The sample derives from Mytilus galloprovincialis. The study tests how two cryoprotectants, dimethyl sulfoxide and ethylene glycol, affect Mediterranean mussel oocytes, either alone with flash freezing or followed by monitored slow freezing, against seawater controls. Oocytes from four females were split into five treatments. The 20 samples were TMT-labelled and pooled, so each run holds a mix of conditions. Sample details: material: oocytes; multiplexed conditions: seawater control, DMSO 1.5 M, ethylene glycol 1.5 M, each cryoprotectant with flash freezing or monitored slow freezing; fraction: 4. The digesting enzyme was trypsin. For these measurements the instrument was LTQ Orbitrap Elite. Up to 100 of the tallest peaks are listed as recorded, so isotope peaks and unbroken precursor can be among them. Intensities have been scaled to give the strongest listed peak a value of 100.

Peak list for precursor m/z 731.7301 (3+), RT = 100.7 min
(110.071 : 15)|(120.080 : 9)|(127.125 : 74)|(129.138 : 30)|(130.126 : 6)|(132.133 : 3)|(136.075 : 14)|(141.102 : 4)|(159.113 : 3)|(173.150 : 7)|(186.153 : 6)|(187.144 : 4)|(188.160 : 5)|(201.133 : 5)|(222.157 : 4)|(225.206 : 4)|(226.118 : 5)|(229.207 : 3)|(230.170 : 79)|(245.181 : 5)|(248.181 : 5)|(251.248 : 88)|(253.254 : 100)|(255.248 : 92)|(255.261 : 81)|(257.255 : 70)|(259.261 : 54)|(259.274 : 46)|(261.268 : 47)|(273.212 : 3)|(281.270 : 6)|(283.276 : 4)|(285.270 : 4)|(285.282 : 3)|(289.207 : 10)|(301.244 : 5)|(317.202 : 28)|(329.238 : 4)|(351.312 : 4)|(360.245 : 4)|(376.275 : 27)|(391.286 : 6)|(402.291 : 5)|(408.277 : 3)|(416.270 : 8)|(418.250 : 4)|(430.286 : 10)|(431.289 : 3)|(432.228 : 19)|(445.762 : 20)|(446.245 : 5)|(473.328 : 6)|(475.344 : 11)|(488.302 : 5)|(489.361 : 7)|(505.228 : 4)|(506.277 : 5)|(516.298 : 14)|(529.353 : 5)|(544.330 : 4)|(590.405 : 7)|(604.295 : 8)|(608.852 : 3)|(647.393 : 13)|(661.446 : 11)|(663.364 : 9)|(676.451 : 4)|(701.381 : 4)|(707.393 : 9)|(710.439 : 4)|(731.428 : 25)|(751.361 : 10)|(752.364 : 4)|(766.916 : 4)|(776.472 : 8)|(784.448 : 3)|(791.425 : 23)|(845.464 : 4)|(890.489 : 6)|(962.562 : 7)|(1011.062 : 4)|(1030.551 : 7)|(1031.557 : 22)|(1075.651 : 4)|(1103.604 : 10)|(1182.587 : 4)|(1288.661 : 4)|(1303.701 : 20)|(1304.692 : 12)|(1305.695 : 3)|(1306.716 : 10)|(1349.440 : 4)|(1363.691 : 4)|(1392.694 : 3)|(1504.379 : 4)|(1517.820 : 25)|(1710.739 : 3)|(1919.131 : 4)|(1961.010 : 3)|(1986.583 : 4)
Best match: [+229.1629]-GTGAFQVYEVQHGDVK[+229.1629]
Certainty: fairly high
Could also be: nothing close
Calculated mass: 2192.1632 Da
Precursor mass error: +2.4 ppm
Matched intensity: 24%
Bond coverage: 9 of 15
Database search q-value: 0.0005
Measured neutral mass: 2192.168 Da
Ion assignments: imm. H 110.071; imm. F 120.080; reporter ion 127.125; reporter ion 129.138; imm. Y 136.075; intact tag 230.170; a2 360.245; y1 376.275; y2 475.344; a4 488.302; b4 516.298; y4 647.393; b5 663.364; y5 784.448; b6 791.425; b7 890.489; b9 1182.587; b11-17 1392.694